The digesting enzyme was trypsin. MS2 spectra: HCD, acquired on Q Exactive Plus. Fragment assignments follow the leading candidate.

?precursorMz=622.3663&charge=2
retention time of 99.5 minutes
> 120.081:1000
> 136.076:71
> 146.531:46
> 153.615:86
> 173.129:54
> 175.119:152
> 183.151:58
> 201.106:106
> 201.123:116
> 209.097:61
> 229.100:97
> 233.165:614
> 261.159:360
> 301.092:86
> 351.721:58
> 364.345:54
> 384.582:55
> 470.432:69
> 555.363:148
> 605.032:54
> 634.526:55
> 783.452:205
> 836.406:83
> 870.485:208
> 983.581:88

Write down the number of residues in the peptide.
Peptide length = 11 residues.

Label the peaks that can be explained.
immonium F 120.08
internal LS-CO 173.13
y1 175.12
internal PM-CO 201.11
internal LS 201.12
internal PM 229.10
a2 233.17
b2 261.16
y5 555.36
y7 783.45
y8 870.49
y9 983.58

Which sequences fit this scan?
FLLSPMPGLLR
P(correct): 99%

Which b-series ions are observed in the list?
b2.

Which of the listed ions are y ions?
y1, y5, y7, y8 and y9.